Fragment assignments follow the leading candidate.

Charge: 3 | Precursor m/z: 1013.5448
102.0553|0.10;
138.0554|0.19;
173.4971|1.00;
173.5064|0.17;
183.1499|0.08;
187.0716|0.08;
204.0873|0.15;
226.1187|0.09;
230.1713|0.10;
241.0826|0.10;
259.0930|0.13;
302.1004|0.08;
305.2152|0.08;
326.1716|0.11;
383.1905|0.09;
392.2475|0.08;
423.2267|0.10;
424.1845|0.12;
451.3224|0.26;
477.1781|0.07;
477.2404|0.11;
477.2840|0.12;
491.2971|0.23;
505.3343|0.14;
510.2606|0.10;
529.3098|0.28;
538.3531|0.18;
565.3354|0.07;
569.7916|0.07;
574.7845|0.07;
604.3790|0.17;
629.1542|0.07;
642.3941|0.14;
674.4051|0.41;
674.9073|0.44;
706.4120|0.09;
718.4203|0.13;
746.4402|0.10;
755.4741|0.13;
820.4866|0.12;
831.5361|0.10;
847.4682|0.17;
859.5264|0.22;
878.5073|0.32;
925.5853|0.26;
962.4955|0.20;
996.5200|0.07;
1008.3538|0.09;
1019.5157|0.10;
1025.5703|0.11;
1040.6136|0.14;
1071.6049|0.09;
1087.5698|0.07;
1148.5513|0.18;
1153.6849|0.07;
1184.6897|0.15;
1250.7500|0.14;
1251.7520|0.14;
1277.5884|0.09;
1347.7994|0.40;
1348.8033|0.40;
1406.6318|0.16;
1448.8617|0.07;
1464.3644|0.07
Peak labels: [(529.3098, "y5"), (642.3941, "y6"), (755.4741, "y7"), (925.5853, "y9"), (1040.6136, "y10"), (1153.6849, "y11"), (1250.7500, "y12"), (1347.7994, "y13"), (674.4051, "y13^2"), (1448.8617, "y14"), (491.2971, "b1"), (604.3790, "b2"), (718.4203, "b3"), (847.4682, "b4"), (962.4955, "b5"), (1019.5157, "b6"), (1148.5513, "b7"), (1277.5884, "b8"), (1406.6318, "b9"), (1087.5698, "y21-H2O^2"), (302.1004, "int. EDG"), (326.1716, "int. PLD"), (383.1905, "int. PLDG"), (423.2267, "int. PPLD"), (102.0553, "imm(E)"), (305.2152, "cleaved tag"), (674.9073, "y13^2 13C"), (1251.7520, "y12 13C"), (1348.8033, "y13 13C")]
Candidate sequences:
#1 [TMTpro]-WINEDGEEELATPPLDGIILPGVTR, 99%
Mods: a TMTpro tag on the N-terminus | Monoisotopic mass: 3037.5933 Da | Precursor error: +6.3 ppm | Share of listed intensity explained: 50% | Bonds covered: 18 of 24 | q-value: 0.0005 | From protein: Branched-chain-amino-acid aminotransferase, cytosolic (Bcat1, P24288) | Species: Mus musculus | Neutral mass: 3037.613 Da

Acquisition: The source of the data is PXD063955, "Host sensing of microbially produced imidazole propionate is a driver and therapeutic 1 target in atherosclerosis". Sample source (organism): Mus musculus. For digestion, trypsin was used. The measurements used Orbitrap Fusion as the mass spectrometer and HCD for fragmentation.